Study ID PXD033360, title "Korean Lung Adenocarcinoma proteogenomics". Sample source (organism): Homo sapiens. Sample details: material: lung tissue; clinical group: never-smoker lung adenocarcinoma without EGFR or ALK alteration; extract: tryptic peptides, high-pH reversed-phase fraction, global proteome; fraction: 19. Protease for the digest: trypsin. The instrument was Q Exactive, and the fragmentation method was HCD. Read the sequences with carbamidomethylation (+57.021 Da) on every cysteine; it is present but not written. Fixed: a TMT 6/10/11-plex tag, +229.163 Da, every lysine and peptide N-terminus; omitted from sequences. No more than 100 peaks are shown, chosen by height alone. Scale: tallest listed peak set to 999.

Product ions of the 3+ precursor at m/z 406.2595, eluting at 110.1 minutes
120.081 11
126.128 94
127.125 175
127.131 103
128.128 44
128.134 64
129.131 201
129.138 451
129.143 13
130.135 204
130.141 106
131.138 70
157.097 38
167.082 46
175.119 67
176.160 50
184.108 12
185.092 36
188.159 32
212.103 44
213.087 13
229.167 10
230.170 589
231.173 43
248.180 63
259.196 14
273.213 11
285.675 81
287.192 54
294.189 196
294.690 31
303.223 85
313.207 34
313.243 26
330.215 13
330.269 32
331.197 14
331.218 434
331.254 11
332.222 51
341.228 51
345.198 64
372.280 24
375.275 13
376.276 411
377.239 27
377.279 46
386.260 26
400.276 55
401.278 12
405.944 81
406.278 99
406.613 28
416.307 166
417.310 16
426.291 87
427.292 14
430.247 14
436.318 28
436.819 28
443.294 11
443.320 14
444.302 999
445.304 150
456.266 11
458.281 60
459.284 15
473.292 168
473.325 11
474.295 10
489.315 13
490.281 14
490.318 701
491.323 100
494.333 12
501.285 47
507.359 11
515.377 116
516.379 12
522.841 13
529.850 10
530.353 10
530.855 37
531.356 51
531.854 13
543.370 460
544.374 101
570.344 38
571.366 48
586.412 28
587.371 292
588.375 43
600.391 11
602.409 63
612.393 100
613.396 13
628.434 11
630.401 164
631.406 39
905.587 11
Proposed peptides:
* TLVSPNK (prob. 0.99)
PTMs: only the fixed ones; Elemental formula: C49[13C]8H99N11[15N]2O15; Mass error: -2.1 ppm; Explained intensity: 84%; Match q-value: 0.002; Source protein: Breast carcinoma-amplified sequence 1 (BCAS1, O75363); Location: 293-299; Measured neutral mass: 1215.757 Da
Fragment assignments: y1 376.276, y2 490.318, y3 587.371, y3²⁺ 294.189, b1 331.218, b2 444.302, b3 543.370, b4 630.401, y2-NH3 473.292, y3-NH3 570.344, y3-NH3²⁺ 285.675, b2-H2O 426.291, b4-H2O 612.393, a1 303.223, a2 416.307, a3 515.377, a4 602.409, int(SP-CO) 157.097, int(SP-H2O) 167.082, int(PN-CO) 184.108, int(SP) 185.092, int(PN) 212.103, intact tag 230.170, reporter ion 126.128, reporter ion 127.125, reporter ion 127.131, reporter ion 128.128, reporter ion 128.134, reporter ion 129.131, reporter ion 129.138, reporter ion 129.143, reporter ion 130.135, reporter ion 130.141, reporter ion 131.138, intact tag+i 231.173, y3²⁺+i 294.690, b1+i 332.222, y1+i 377.279, a2+i 417.310, b2-H2O+i 427.292, b2+i 445.304, y2-NH3+i 474.295, y2+i 491.323, a3+i 516.379, b3+i 544.374, y3+i 588.375, b4-H2O+i 613.396, b4+i 631.406